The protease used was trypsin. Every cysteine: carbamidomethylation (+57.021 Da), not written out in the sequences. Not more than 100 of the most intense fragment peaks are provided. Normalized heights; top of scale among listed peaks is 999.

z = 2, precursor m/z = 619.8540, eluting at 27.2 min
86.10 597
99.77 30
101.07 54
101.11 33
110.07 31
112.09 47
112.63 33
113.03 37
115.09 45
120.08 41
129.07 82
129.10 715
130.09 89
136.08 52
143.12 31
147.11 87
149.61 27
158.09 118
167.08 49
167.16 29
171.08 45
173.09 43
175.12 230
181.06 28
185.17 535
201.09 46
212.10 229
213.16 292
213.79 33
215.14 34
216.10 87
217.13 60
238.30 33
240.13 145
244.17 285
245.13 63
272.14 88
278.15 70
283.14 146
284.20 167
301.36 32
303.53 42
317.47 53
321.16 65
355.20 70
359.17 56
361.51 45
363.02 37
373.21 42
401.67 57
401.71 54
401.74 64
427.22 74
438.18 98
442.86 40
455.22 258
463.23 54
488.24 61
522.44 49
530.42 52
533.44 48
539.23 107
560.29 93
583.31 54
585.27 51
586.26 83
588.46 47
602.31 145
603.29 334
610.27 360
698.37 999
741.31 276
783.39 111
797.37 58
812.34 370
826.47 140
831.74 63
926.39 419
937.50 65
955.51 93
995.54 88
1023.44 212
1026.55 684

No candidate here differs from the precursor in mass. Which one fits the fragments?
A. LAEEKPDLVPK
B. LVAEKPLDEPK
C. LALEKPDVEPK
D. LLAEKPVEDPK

The answer is LVAEKPLDEPK, option B. How many b and y ions match? 4 for A, 11 for B, 4 for C and 4 for D.

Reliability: near certain
Identified fragments: y(6) = 698.37; y(1)-H2O = 129.10; y(9) = 1026.55; Imm-L/I = 86.10; a(2) = 185.17; b(2) = 213.16; y(2) = 244.17; int PLDE = 455.22; b(3) = 284.20; y(7) = 826.47; y(8) = 955.51; y(1)-NH3 = 130.09; b(9) = 995.54; y(1) = 147.11; y(3)-H2O = 355.20; y(8)-H2O = 937.50; y(4) = 488.24; y(5)-H2O = 583.31; y(3) = 373.21; Imm-K = 101.11
Another precursor seems to contribute: TNPNAMATCMK (2+), giving b(2) = 216.10; y(2) = 278.15; y(3) = 438.18; y(4) = 539.23; y(5) = 610.27; y(6) = 741.31; y(7) = 812.34; y(8) = 926.39; y(9) = 1023.44